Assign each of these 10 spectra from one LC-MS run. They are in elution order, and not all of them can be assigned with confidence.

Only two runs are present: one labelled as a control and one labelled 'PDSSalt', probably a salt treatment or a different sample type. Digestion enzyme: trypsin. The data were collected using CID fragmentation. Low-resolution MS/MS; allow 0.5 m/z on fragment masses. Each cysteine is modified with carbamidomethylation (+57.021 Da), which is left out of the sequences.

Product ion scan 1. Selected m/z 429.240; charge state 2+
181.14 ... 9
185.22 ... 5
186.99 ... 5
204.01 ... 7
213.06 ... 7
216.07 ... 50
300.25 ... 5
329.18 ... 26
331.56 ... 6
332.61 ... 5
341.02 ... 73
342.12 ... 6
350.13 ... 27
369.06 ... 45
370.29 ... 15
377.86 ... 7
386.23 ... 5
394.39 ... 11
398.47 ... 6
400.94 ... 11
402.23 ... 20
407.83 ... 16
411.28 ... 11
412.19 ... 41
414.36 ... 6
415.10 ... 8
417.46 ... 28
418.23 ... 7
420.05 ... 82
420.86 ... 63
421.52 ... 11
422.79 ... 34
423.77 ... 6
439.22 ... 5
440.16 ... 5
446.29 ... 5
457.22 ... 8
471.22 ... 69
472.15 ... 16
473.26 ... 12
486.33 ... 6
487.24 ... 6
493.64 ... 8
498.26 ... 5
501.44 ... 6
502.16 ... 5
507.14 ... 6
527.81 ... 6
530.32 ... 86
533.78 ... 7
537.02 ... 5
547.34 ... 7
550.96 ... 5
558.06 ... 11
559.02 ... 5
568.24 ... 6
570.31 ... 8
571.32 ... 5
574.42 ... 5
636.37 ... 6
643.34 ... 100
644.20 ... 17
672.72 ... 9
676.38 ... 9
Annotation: no assignments
Putative IDs: unknown

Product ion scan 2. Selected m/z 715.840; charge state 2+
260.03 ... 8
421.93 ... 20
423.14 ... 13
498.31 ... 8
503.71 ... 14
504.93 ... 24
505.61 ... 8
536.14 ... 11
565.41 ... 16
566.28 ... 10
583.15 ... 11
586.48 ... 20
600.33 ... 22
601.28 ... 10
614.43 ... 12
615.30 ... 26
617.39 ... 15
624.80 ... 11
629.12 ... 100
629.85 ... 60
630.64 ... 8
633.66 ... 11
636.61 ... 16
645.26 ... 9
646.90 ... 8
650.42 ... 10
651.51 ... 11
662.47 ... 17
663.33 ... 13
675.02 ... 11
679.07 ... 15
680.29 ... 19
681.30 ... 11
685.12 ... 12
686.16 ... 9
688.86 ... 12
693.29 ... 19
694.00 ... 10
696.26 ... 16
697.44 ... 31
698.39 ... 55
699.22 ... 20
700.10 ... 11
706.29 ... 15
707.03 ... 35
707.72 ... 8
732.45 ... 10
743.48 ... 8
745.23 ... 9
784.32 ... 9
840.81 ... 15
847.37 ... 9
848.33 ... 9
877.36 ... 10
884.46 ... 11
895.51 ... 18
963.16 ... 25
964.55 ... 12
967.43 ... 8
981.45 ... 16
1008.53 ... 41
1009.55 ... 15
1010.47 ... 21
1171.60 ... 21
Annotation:
629.12  b10++
1008.53  y8
707.03  precursor-H2O++
504.93  y8++
600.33  y5-NH3
1171.60  y9
586.48  y9++
895.51  y7
617.39  y5
1009.55  y8 isotope
423.14  b3
536.14  b4
650.42  y10++
732.45  y6
601.28  y5-NH3 isotope
260.03  b2
707.72  precursor-NH3++
Putative IDs:
1. MQYLYDEQGKR | 95%

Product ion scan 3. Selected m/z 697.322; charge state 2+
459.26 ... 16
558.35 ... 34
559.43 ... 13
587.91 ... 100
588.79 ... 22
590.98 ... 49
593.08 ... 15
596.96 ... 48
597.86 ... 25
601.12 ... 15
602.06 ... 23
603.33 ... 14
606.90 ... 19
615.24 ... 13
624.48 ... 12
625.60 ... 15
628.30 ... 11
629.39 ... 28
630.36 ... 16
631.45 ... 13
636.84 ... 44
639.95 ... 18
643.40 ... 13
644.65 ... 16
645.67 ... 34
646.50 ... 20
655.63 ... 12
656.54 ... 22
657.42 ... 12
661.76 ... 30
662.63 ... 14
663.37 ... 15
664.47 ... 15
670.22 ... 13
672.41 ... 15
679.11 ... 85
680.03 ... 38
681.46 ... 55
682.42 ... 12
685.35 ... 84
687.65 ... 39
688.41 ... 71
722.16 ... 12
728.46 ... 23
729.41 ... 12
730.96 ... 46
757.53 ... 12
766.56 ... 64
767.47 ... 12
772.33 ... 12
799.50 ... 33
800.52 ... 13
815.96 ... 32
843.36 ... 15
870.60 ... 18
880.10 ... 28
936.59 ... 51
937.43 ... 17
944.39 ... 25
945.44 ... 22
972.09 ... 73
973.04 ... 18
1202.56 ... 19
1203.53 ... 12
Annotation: no assignments
Putative IDs: no peptide assigned

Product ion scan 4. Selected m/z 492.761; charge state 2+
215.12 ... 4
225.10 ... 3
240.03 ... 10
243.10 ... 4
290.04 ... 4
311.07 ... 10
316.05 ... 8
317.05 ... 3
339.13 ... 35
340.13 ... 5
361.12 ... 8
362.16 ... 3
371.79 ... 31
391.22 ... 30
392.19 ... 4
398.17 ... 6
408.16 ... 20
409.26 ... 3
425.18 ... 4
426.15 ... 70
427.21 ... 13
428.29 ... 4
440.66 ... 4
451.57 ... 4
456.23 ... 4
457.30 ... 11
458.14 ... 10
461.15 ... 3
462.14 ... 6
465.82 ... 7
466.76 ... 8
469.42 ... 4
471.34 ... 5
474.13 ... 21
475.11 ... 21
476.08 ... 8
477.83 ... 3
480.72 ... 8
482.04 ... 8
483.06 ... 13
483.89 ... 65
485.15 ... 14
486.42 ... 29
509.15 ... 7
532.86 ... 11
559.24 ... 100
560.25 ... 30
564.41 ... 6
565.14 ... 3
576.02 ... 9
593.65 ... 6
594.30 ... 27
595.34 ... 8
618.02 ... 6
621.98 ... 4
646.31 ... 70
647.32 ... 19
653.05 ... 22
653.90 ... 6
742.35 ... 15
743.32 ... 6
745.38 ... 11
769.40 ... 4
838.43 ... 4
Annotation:
559.24  y5
646.31  y6
426.15  b4
483.89  precursor-H2O++
339.13  b3
391.22  y3
560.25  y5 isotope
594.30  b6
408.16  b4-H2O
647.32  y6 isotope
427.21  b4 isotope
745.38  y7
311.07  a3
240.03  b2
595.34  b6 isotope
462.14  y4
398.17  a4
838.43  b8
392.19  y3 isotope
Putative IDs:
1. [Gln->pyro-Glu]-QQVSPAPFK | 90%

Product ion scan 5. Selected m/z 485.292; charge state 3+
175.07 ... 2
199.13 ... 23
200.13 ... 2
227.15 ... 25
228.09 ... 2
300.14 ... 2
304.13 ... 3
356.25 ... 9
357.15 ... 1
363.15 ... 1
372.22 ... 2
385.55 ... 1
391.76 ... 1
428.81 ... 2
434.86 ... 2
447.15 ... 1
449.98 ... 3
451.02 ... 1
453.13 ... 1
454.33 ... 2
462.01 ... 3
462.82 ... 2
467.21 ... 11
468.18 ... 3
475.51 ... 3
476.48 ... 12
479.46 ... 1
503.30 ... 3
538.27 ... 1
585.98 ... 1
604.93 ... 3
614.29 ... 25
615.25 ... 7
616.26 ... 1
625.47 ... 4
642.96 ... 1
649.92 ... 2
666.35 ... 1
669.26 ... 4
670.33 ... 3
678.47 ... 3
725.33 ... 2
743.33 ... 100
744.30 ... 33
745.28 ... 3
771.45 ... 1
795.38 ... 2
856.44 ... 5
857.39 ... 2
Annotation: no assignments
Putative IDs: unassigned

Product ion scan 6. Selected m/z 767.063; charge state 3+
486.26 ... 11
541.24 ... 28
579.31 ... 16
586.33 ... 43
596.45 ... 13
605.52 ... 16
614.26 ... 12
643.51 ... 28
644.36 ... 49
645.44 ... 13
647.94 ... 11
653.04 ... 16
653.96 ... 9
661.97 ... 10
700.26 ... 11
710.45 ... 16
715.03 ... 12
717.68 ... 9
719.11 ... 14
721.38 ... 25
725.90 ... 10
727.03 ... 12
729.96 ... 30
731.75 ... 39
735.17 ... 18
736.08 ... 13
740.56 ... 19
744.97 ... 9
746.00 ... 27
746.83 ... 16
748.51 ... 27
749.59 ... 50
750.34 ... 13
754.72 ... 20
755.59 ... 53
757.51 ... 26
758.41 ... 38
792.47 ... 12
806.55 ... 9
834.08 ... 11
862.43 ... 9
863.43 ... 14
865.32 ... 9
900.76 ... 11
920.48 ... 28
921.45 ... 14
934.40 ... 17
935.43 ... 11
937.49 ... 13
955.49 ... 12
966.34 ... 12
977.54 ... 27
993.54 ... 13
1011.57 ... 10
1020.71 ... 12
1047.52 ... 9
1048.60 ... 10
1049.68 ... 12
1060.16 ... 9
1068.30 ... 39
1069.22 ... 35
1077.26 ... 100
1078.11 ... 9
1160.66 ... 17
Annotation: no assignments
Putative IDs: none found

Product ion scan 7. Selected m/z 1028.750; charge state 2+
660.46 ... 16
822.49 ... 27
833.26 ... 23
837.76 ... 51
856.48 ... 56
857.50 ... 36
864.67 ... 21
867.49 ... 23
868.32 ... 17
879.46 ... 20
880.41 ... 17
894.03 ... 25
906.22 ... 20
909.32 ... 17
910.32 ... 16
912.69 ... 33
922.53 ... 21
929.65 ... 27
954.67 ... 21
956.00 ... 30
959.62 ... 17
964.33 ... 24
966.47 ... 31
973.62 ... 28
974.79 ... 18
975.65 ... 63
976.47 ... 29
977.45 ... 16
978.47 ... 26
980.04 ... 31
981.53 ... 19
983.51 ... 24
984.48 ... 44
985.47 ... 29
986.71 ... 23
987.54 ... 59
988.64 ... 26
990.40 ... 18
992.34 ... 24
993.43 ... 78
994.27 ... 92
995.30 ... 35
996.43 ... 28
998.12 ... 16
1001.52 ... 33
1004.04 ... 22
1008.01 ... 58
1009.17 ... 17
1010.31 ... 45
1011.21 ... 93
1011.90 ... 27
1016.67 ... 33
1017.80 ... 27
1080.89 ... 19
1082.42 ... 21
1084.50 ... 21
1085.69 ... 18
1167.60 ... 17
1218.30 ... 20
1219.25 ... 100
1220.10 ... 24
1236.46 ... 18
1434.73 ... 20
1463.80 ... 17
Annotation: no assignments
Putative IDs: none found

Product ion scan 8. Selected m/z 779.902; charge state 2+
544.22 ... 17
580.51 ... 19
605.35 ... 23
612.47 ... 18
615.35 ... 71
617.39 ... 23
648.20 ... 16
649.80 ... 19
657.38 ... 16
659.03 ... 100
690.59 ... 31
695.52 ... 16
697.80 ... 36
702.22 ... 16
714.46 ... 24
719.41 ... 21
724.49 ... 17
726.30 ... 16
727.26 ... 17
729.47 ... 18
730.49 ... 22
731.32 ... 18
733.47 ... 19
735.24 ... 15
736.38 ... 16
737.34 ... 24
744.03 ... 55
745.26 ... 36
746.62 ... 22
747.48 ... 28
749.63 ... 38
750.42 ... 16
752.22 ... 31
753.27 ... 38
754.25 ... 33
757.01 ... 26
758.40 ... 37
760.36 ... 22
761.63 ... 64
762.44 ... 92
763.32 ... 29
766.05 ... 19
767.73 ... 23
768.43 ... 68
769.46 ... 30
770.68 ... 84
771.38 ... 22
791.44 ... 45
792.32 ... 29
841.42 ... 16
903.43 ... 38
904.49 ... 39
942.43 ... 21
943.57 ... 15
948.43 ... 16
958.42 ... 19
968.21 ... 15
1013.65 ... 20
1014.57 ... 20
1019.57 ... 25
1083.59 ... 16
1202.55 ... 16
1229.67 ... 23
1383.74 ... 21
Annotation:
770.68  precursor-H2O++
903.43  y8
605.35  y5
841.42  b8
1202.55  y11
1083.59  b10
Putative IDs:
1. NLEAEVQGLEELSK | 35%
2. something unlisted | 65%

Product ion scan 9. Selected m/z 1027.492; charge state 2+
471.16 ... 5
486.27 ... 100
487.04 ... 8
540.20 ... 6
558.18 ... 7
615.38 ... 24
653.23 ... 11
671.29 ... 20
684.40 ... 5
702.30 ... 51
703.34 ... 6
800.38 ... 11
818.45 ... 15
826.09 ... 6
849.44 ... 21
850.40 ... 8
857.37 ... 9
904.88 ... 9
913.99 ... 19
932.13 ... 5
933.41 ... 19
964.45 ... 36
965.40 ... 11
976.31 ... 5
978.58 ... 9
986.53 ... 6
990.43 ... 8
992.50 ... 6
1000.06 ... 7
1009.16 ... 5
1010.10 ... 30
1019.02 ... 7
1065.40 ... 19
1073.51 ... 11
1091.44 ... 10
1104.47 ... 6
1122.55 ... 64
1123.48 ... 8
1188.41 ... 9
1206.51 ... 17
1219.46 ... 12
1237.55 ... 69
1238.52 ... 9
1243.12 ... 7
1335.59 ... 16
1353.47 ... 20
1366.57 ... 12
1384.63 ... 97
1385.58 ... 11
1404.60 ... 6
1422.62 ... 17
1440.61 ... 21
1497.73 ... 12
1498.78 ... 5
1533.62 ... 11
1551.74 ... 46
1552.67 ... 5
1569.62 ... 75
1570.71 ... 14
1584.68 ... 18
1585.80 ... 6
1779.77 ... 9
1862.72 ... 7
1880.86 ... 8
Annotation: no assignments
Putative IDs: unassigned

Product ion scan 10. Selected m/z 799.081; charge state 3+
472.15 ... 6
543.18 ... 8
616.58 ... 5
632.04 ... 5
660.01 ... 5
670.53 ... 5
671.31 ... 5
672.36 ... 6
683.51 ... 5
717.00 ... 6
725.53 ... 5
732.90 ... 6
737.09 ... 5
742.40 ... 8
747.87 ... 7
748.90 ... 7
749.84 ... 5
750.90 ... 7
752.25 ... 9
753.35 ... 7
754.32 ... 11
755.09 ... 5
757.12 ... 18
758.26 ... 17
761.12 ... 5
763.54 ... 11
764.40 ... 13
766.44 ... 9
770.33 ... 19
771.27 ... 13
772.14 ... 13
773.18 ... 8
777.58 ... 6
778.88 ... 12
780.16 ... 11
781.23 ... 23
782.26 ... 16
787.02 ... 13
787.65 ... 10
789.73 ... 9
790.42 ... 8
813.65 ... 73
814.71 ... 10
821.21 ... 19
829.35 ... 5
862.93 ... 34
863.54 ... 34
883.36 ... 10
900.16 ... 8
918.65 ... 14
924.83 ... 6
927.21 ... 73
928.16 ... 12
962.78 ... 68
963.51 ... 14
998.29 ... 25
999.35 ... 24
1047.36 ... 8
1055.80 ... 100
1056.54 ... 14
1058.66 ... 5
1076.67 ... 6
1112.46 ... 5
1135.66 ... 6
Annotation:
1055.80  y19++
927.21  y16++
813.65  y14++
962.78  y17++
862.93  y15++
998.29  y18++
770.33  b8
757.12  y13++
963.51  b10-NH3
883.36  b9
543.18  b6
472.15  b5
Putative IDs:
1. DGIDAAQVIPAWLGCLPIKDDK | 90%